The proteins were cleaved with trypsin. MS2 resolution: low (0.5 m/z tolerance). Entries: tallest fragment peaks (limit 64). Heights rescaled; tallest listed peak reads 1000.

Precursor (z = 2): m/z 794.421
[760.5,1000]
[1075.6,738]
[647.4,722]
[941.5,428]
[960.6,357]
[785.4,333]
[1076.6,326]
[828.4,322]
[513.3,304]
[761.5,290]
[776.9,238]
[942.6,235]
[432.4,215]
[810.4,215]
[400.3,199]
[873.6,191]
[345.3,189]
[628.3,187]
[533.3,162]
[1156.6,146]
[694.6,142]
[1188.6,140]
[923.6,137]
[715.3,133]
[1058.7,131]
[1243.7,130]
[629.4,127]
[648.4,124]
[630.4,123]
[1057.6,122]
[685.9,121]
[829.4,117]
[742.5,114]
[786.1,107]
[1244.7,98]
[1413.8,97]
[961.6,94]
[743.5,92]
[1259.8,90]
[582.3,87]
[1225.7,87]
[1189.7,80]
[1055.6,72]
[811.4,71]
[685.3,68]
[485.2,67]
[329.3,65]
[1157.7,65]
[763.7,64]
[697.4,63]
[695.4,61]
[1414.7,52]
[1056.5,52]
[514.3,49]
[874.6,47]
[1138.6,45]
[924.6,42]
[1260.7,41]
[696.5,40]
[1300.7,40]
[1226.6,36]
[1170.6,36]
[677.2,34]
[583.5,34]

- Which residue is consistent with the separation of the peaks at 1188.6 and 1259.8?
  The interval measures 71.2 and matches alanine (A), residue mass 71.0.

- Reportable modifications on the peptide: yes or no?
  No reportable modification.

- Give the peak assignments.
  329.3 = b3, 345.3 = y3, 400.3 = b4, 432.4 = y4, 485.2 = a5, 513.3 = b5, 514.3 = b5 isotope, 533.3 = y5, 628.3 = b6, 647.4 = y6, 648.4 = y6 isotope, 694.6 = y13++, 697.4 = b7-H2O, 715.3 = b7, 742.5 = y7-H2O, 760.5 = y7, 761.5 = y7 isotope, 785.4 = parent-H2O++, 810.4 = b8-H2O, 828.4 = b8, 829.4 = b8 isotope, 873.6 = y8, 874.6 = y8 isotope, 941.5 = b9, 960.6 = y9, 961.6 = y9 isotope, 1055.6 = b10, 1056.5 = b10 isotope, 1057.6 = y10-H2O, 1075.6 = y10, 1076.6 = y10 isotope, 1138.6 = b11-H2O, 1156.6 = b11, 1157.7 = b11 isotope, 1170.6 = y11-H2O, 1188.6 = y11, 1189.7 = y11 isotope, 1225.7 = b12-H2O, 1243.7 = b12, 1244.7 = b12 isotope, 1259.8 = y12, 1260.7 = y12 isotope, 1300.7 = b13, 1413.8 = b14, 1414.7 = b14 isotope

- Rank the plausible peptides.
  AEQAIDSIINTSGLR
Confidence: very high, 99%

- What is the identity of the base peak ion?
  The ion at m/z 760.5 is y7, corresponding to the last 7 residues (INTSGLR), charge 1+.